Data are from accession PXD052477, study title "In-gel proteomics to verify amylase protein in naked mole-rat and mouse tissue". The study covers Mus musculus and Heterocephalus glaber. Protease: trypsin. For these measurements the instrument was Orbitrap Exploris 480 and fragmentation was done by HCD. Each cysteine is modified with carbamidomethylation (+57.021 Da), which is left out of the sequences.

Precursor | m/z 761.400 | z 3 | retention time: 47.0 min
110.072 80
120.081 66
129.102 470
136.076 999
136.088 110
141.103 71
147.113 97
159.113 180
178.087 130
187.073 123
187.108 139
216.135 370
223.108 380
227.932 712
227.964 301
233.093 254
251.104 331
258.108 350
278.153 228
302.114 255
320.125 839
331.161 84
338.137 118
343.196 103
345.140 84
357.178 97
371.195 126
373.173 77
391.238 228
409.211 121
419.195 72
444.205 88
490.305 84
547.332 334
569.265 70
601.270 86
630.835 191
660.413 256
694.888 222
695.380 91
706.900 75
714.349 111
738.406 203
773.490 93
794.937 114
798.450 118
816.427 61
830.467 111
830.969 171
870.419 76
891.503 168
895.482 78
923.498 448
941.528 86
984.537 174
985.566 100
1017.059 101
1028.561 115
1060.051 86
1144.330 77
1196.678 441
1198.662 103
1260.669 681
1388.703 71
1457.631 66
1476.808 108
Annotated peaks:
ion	m/z
y1 +K	147.113
y2 +M	278.153
y3 +L	391.238
y4 +V	490.305
y5 +G	547.332
y6 +I	660.413
y7 +I	773.490
y12	1260.669
y12(2+)	630.835
y13(2+) +K	694.888
y14(2+) +S	738.406
y15(2+) +I	794.937
y16(2+) +A	830.467
y18(2+) +GE	923.498
y21(2+) +SSV	1060.051
b2 +YS	251.104
b3 +S	338.137
y1-H2O	129.102
y12-CH4SO	1196.678
b2-H2O	233.093
b3-H2O	320.125
b4-H2O	419.195
a2	223.108
int(SV-CO)	159.113
int(GE)	187.073
int(SV)	187.108
int(SK)	216.135
int(GEA)	258.108
int(SSVG)	331.161
int(VGEA)	357.178
int(GEAI)	371.195
int(SVGE)	373.173
int(PDGM(+15.99)AI)	601.270
Y immonium	136.076
y16(2+)+i	830.969
Best hit: YSSVGEAISKPDGM(+15.99)AIIGVLMK
Conf.: near certain, 99%
Lower-ranked matches: n/a
Modifications: oxidation on M14
Intensity explained: 70%
Bond coverage: 16 of 21
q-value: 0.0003
Protein: Carbonic anhydrase (Ca1, A0AAX6ST34)
Protein positions: 143-164
Taxon: Heterocephalus glaber